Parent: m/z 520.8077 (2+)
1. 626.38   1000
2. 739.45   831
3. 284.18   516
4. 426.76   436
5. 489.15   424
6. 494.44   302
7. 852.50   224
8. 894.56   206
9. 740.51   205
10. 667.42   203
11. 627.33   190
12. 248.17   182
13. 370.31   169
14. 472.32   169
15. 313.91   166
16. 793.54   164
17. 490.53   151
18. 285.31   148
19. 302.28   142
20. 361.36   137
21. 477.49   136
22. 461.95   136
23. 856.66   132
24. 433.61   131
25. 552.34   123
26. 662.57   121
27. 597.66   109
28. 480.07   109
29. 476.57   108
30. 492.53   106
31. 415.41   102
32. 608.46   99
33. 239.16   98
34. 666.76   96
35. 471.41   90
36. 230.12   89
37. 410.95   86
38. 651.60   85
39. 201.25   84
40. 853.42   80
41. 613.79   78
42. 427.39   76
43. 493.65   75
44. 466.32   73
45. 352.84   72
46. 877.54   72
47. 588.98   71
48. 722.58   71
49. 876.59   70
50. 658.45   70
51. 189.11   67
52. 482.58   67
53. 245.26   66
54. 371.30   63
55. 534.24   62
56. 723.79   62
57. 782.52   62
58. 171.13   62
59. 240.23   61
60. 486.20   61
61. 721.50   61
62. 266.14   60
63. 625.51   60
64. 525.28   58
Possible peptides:
  STILHQLTK [near certain]
PTMs: none | Molecular formula: C46H81N13O14 | Calculated mass: 1039.6026 Da | Precursor error: -1.7 ppm | Share of listed intensity explained: 63% | Bond coverage: 8 of 8 | Species: Sus scrofa | Measured neutral mass: 1039.601 Da
Marked peaks: 248.17 is y(2); 361.36 is y(3); 489.15 is y(4); 245.26 is y(4)^2+; 626.38 is y(5); 313.91 is y(5)^2+; 739.45 is y(6); 370.31 is y(6)^2+; 852.50 is y(7); 426.76 is y(7)^2+; 477.49 is y(8)^2+; 189.11 is b(2); 302.28 is b(3); 415.41 is b(4); 552.34 is b(5); 793.54 is b(7); 894.56 is b(8); 472.32 is y(4)-NH3; 721.50 is y(6)-H2O; 171.13 is b(2)-H2O; 284.18 is b(3)-H2O; 534.24 is b(5)-H2O; 876.59 is b(8)-H2O; 877.54 is b(8)-NH3; 627.33 is y(5) iso1; 740.51 is y(6) iso1; 853.42 is y(7) iso1

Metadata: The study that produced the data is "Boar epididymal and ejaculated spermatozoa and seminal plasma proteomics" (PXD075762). The sample is from Sus scrofa domesticus. The study characterises the proteomes of boar epididymal spermatozoa, ejaculated spermatozoa and seminal plasma to identify seminal plasma proteins bound to ejaculated sperm. Pooled samples from several boars were separated by SDS-PAGE into 20 gel bands each, and each band was analysed by nanoLC-MS/MS, in technical triplicate for the sperm samples. Conditions of this sample: strain: Pietrain; material: epididymal spermatozoa; health: mature fertile; fraction: gel band 14; extract: SDS extraction, SDS-PAGE in-gel tryptic digest. Proteins were digested with trypsin. Which instrument and fragmentation? LTQ Orbitrap Velos and CID. Fragments were measured at unit resolution, so match them within 0.5 m/z.